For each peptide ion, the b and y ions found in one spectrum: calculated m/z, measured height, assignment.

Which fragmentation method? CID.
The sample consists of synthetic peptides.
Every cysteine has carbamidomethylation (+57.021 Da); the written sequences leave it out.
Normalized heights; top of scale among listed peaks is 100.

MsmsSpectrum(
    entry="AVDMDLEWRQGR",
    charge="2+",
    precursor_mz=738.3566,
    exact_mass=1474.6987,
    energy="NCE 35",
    data={
    232.1404: (2, "y2"),
    286.1397: (3, "b3"),
    360.1990: (7, "y3"),
    416.2146: (2, "y6²⁺"),
    472.7567: (98, "y7²⁺"),
    516.3001: (3, "y4"),
    530.2701: (6, "y8²⁺"),
    532.2072: (3, "b5"),
    595.7904: (100, "y9²⁺"),
    622.7900: (2, "b10²⁺"),
    645.2913: (5, "b6"),
    651.3008: (2, "b11²⁺"),
    653.3038: (8, "y10²⁺"),
    702.3794: (23, "y5"),
    702.8381: (10, "y11²⁺"),
    774.3339: (4, "b7"),
    831.4220: (3, "y6"),
    944.5061: (2, "y7"),
    960.4131: (2, "b8"),
    1059.5330: (3, "y8"),
    1116.5143: (7, "b9"),
    1244.5729: (3, "b10"),
    1301.5942: (4, "b11"),
    1305.6005: (1, "y10")
}
)

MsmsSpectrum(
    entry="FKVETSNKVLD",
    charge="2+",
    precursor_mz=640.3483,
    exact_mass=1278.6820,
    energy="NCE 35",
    data={
    247.1288: (8, "y2"),
    276.1707: (11, "b2"),
    346.1973: (2, "y3"),
    375.2391: (8, "b3"),
    467.7533: (2, "b8²⁺"),
    474.2922: (3, "y4"),
    504.2816: (8, "b4"),
    517.2875: (28, "b9²⁺"),
    566.8140: (7, "y10²⁺"),
    573.8295: (100, "b10²⁺"),
    588.3351: (5, "y5"),
    605.3293: (6, "b5"),
    675.3672: (5, "y6"),
    692.3614: (2, "b6"),
    776.4149: (12, "y7"),
    806.4043: (3, "b7"),
    905.4575: (15, "y8"),
    934.4993: (8, "b8"),
    1004.5259: (32, "y9"),
    1033.5676: (17, "b9")
}
)

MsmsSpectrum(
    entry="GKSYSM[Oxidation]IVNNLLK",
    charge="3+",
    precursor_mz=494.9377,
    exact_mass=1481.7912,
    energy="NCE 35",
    data={
    147.1128: (3, "y1"),
    186.1237: (11, "b2"),
    187.1441: (2, "y3²⁺"),
    260.1969: (4, "y2"),
    301.1870: (4, "y5²⁺"),
    335.6469: (13, "b6²⁺"),
    350.7213: (16, "y6²⁺"),
    373.2809: (4, "y3"),
    392.1889: (28, "b7²⁺"),
    407.2633: (15, "y7²⁺"),
    436.2191: (10, "b4"),
    441.7231: (43, "b8²⁺"),
    480.7810: (42, "y8²⁺"),
    487.3239: (6, "y4"),
    523.2511: (3, "b5"),
    524.2970: (5, "y9²⁺"),
    555.7661: (4, "b10²⁺"),
    601.3668: (100, "y5"),
    605.8287: (4, "y10²⁺"),
    612.3081: (10, "b11²⁺"),
    649.3447: (9, "y11²⁺"),
    668.8501: (29, "b12²⁺"),
    670.2865: (33, "b6"),
    700.4352: (46, "y6"),
    713.3922: (1, "y12²⁺"),
    783.3705: (23, "b7"),
    813.5193: (16, "y7"),
    882.4390: (2, "b8")
}
)

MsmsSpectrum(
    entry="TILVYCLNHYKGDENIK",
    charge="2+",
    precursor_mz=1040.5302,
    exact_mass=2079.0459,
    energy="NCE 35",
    data={
    328.2231: (18, "b3"),
    374.2398: (12, "y3"),
    427.2915: (12, "b4"),
    483.7482: (3, "y8²⁺"),
    503.2824: (58, "y4"),
    557.7893: (3, "b9²⁺"),
    590.3548: (4, "b5"),
    609.2991: (5, "y10²⁺"),
    618.3093: (9, "y5"),
    639.3210: (1, "b10²⁺"),
    665.8411: (3, "y11²⁺"),
    675.3308: (68, "y6"),
    731.8792: (14, "b12²⁺"),
    745.8564: (31, "y12²⁺"),
    750.3855: (9, "b6"),
    789.3927: (17, "b13²⁺"),
    803.4258: (51, "y7"),
    827.3881: (42, "y13²⁺"),
    853.9140: (8, "b14²⁺"),
    863.4695: (8, "b7"),
    876.9223: (21, "y14²⁺"),
    910.9354: (41, "b15²⁺"),
    933.4644: (90, "y15²⁺"),
    966.4891: (63, "y8"),
    967.4775: (100, "b16²⁺"),
    977.5125: (33, "b8"),
    1103.5480: (50, "y9"),
    1114.5714: (37, "b9"),
    1217.5909: (47, "y10"),
    1277.6348: (51, "b10"),
    1330.6750: (32, "y11"),
    1405.7296: (56, "b11"),
    1462.7511: (4, "b12"),
    1490.7057: (36, "y12"),
    1577.7781: (62, "b13"),
    1653.7689: (42, "y13"),
    1706.8207: (19, "b14"),
    1752.8374: (5, "y14"),
    1820.8636: (4, "b15"),
    1865.9214: (3, "y15")
}
)

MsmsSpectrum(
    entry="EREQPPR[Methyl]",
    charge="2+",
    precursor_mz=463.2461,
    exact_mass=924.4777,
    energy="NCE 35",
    data={
    189.1346: (5, "y1"),
    272.1297: (2, "b4²⁺"),
    286.1510: (10, "b2"),
    320.6743: (5, "y5²⁺"),
    369.1825: (6, "b6²⁺"),
    383.2401: (26, "y3"),
    398.7249: (100, "y6²⁺"),
    415.1936: (12, "b3"),
    511.2987: (14, "y4"),
    543.2521: (11, "b4"),
    640.3413: (17, "y5"),
    737.3577: (2, "b6")
}
)

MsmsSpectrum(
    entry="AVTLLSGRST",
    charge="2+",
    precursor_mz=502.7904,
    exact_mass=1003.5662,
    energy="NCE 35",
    data={
    171.1128: (6, "b2"),
    207.0975: (11, "y2"),
    254.1297: (5, "y5²⁺"),
    272.1605: (9, "b3"),
    310.6718: (2, "y6²⁺"),
    363.1987: (8, "y3"),
    367.2138: (23, "y7²⁺"),
    385.2445: (30, "b4"),
    399.7452: (12, "b8²⁺"),
    417.7376: (34, "y8²⁺"),
    420.2201: (100, "y4"),
    443.2613: (12, "b9²⁺"),
    507.2521: (9, "y5"),
    585.3607: (62, "b6"),
    620.3362: (67, "y6"),
    642.3821: (5, "b7"),
    733.4203: (17, "y7"),
    798.4832: (42, "b8"),
    834.4680: (30, "y8"),
    885.5153: (19, "b9")
}
)

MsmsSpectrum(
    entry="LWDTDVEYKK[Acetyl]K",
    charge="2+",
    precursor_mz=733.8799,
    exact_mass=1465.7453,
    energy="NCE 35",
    data={
    300.1707: (21, "b2"),
    317.2183: (17, "y2"),
    415.1976: (16, "b3"),
    418.7475: (3, "y6²⁺"),
    445.3133: (15, "y3"),
    476.2609: (2, "y7²⁺"),
    516.2453: (5, "b4"),
    526.7848: (20, "y8²⁺"),
    575.7744: (7, "b9²⁺"),
    584.2982: (44, "y9²⁺"),
    608.3766: (42, "y4"),
    631.2722: (18, "b5"),
    660.8271: (2, "b10²⁺"),
    677.3379: (49, "y10²⁺"),
    737.4192: (4, "y5"),
    836.4876: (49, "y6"),
    859.3832: (12, "b7"),
    951.5146: (28, "y7"),
    1022.4465: (9, "b8"),
    1052.5623: (52, "y8"),
    1150.5415: (7, "b9"),
    1167.5892: (100, "y9"),
    1320.6471: (17, "b10"),
    1353.6685: (2, "y10")
}
)

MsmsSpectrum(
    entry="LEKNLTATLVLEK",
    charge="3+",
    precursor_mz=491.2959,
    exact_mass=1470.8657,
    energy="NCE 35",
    data={
    147.1128: (6, "y1"),
    243.1339: (33, "b2"),
    244.6576: (8, "y4²⁺"),
    276.1554: (25, "y2"),
    299.6816: (11, "b5²⁺"),
    301.1996: (9, "y5²⁺"),
    350.2054: (24, "b6²⁺"),
    351.7234: (42, "y6²⁺"),
    385.7240: (38, "b7²⁺"),
    387.2420: (18, "y7²⁺"),
    389.2395: (54, "y3"),
    436.2478: (39, "b8²⁺"),
    437.7658: (11, "y8²⁺"),
    485.2718: (100, "b4"),
    488.3079: (5, "y4"),
    542.3240: (24, "b10²⁺"),
    551.3293: (3, "y10²⁺"),
    598.3559: (40, "b5"),
    598.8661: (21, "b11²⁺"),
    601.3920: (62, "y5"),
    615.3768: (35, "y11²⁺"),
    663.3874: (14, "b12²⁺"),
    679.8981: (16, "y12²⁺"),
    699.4036: (26, "b6"),
    702.4396: (64, "y6"),
    770.4407: (23, "b7"),
    773.4767: (28, "y7"),
    871.4883: (12, "b8"),
    874.5244: (3, "y8"),
    984.5724: (2, "b9")
}
)

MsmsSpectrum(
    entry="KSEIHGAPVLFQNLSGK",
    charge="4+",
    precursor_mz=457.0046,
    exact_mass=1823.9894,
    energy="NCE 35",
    data={
    204.1343: (1, "y2"),
    291.1663: (6, "y3"),
    323.6796: (5, "y6²⁺"),
    345.1768: (3, "b3"),
    393.8889: (21, "b11³⁺"),
    397.2138: (19, "y7²⁺"),
    404.2504: (4, "y4"),
    410.7192: (2, "b8²⁺"),
    436.5751: (9, "b12³⁺"),
    460.2534: (3, "b9²⁺"),
    474.5894: (7, "b13³⁺"),
    503.2900: (4, "y9²⁺"),
    512.2841: (11, "b14³⁺"),
    516.7955: (100, "b10²⁺"),
    518.2933: (19, "y5"),
    541.2947: (6, "b15³⁺"),
    590.3297: (8, "b11²⁺"),
    646.3519: (17, "y6"),
    654.3589: (4, "b12²⁺"),
    711.3804: (6, "b13²⁺"),
    793.4203: (6, "y7")
}
)

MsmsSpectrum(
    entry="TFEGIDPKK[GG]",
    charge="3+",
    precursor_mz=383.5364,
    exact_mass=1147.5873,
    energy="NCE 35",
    data={
    243.6554: (100, "y3²⁺"),
    249.1234: (89, "b2"),
    261.1557: (18, "y1"),
    301.1689: (25, "y4²⁺"),
    357.7109: (5, "y5²⁺"),
    389.2507: (4, "y2"),
    435.1874: (17, "b4"),
    444.7267: (2, "b8²⁺"),
    450.7429: (94, "y7²⁺"),
    486.3035: (96, "y3"),
    524.2771: (17, "y8²⁺"),
    548.2715: (19, "b5"),
    601.3304: (33, "y4"),
    663.2985: (17, "b6"),
    714.4145: (2, "y5"),
    771.4359: (2, "y6")
}
)

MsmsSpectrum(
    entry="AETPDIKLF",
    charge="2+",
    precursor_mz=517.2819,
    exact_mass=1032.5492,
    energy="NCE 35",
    data={
    166.0863: (9, "y1"),
    201.0870: (27, "b2"),
    279.1703: (5, "y2"),
    302.1347: (45, "b3"),
    366.7182: (9, "y6²⁺"),
    407.2653: (9, "y3"),
    417.2420: (86, "y7²⁺"),
    627.2985: (9, "b6"),
    732.4291: (100, "y6"),
    833.4767: (36, "y7"),
    868.4775: (14, "b8")
}
)

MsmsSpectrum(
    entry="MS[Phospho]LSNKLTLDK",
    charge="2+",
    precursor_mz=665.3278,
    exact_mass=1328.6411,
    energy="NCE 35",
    data={
    262.1397: (20, "y2"),
    295.1814: (2, "y5²⁺"),
    299.0461: (11, "b2"),
    359.2289: (5, "y6²⁺"),
    371.1537: (7, "b6²⁺"),
    375.2238: (13, "y3"),
    412.1302: (4, "b3"),
    416.2504: (4, "y7²⁺"),
    427.6957: (2, "b7²⁺"),
    459.7664: (7, "y8²⁺"),
    476.2715: (36, "y4"),
    478.2196: (2, "b8²⁺"),
    499.1622: (10, "b4"),
    516.3084: (100, "y9²⁺"),
    534.7616: (20, "b9²⁺"),
    589.3555: (41, "y5"),
    592.2751: (73, "b10²⁺"),
    599.8076: (35, "y10²⁺"),
    613.2051: (18, "b5"),
    717.4505: (12, "y6"),
    741.3001: (11, "b6"),
    831.4935: (21, "y7"),
    854.3842: (13, "b7"),
    918.5255: (23, "y8"),
    955.4318: (8, "b8"),
    1031.6095: (12, "y9"),
    1068.5159: (7, "b9"),
    1183.5428: (26, "b10")
}
)